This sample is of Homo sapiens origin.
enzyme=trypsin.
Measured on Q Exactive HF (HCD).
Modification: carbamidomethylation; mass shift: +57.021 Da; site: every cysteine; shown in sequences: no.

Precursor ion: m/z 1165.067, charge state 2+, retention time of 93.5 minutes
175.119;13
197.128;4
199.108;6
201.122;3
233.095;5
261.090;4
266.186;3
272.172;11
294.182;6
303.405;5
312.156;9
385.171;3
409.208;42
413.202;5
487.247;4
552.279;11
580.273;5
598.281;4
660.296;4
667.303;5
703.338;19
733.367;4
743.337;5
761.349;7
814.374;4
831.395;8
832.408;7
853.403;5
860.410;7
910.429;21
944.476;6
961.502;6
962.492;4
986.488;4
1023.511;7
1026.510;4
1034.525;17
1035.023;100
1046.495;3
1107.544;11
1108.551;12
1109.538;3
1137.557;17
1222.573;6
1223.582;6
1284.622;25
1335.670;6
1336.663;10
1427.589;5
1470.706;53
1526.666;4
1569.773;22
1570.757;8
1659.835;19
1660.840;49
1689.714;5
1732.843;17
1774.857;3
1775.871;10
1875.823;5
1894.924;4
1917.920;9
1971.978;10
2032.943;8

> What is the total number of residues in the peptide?
Its length is 20 residues.

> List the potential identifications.
#1 EMPPVDPN(deam)ILDYIQPSTQDR: good, 85%
#2 EMPPVDPNILDYIQPSTQDR picked at isotope +1: speculative, 10%

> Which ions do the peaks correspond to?
175.119 [y1], 703.338 [y6], 831.395 [y7], 944.476 [y8], 1335.670 [y11], 1660.840 [y14], 1775.871 [y15], 1971.978 [y17], 986.488 [y17²⁺], 1035.023 [y18²⁺], 261.090 [b2], 1107.544 [b10], 1222.573 [b11], 814.374 [y7-NH3], 1026.510 [y18-NH3²⁺], 233.095 [a2], 294.182 [PPV internal], 312.156 [PVD internal], 409.208 [PPVD internal], 1108.551 [b10 isotope], 1223.582 [b11 isotope], 1336.663 [y11 isotope]

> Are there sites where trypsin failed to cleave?
No site was missed.

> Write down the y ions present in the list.
y1, y6, y7, y8, y11, y14, y15, y17 and y18.

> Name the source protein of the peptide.
RNA-binding protein 6 (RBM6, P78332), residues 284 to 303.